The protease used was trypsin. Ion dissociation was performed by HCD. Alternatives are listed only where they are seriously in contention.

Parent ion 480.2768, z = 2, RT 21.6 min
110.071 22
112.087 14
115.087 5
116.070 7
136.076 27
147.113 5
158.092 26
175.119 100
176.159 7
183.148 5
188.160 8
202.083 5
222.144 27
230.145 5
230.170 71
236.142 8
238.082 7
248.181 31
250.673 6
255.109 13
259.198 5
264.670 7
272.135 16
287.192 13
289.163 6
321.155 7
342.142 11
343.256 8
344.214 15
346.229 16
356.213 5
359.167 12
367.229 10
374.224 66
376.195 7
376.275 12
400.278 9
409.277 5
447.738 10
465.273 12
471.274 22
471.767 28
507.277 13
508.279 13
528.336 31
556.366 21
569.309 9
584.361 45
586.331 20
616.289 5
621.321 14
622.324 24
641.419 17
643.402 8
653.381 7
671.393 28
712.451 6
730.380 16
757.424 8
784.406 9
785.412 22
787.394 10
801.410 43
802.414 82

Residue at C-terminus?
R, arginine.

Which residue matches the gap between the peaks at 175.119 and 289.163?
Gap: 114.044 | Match: asparagine (N) | Residue mass: 114.043

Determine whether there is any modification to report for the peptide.
Reportable modification: yes; a TMT 6/10/11-plex tag on the N-terminus.

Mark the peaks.
y1 +R (175.119), y2 +N (289.163), y3 +S (376.195), y5 +PL (586.331), b1 +(+229.16)-G (287.192), b2 +S (374.224), b3 +P (471.274), b4 +L (584.361), b5 +S (671.393), y1-NH3 (158.092), y2-NH3 (272.135), y3-NH3 (359.167), y5-NH3 (569.309), b2-H2O (356.213), b5-H2O (653.381), a1 (259.198), a2 (346.229), a4 (556.366), a5 (643.402), prec-NH3++ (471.767), immonium R-NH3 (112.087), intact tag (230.170)

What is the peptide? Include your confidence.
- (+229.16)-GSPLSNR (confidence 98%)